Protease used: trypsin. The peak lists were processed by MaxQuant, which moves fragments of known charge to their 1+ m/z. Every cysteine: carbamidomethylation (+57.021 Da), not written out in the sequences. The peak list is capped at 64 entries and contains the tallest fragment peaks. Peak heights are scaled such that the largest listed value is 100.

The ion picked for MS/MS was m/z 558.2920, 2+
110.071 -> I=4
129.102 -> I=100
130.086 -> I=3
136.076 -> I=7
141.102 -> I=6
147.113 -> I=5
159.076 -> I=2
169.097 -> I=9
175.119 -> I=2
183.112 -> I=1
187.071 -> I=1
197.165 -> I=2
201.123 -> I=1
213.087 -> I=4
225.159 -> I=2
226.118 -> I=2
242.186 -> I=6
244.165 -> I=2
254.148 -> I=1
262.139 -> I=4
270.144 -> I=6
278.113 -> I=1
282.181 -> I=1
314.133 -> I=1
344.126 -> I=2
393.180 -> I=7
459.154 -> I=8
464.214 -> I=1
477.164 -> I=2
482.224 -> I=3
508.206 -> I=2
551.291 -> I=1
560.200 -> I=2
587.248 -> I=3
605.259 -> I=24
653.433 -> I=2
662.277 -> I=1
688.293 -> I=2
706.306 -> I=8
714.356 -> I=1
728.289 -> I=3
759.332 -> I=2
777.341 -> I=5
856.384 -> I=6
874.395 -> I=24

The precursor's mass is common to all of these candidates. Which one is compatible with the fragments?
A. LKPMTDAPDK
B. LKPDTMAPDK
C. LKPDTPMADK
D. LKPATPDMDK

Which one? D, LKPATPDMDK.

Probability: 0.99
Peak annotations:
  129.102 y1-H2O+
  130.086 y1-NH3+
  147.113 y1+
  225.159 b2-NH3+
  242.186 b2+
  262.139 y2+
  270.144 int(PAT)
  314.133 int(TPD)
  344.126 int(PDM)
  393.180 y3+
  459.154 int(PDMD)
  482.224 int(PATPD)
  508.206 y4+
  587.248 y5-H2O+
  605.259 y5+
  688.293 y6-H2O+
  706.306 y6+
  759.332 y7-H2O+
  777.341 y7+
  856.384 y8-H2O+
  874.395 y8+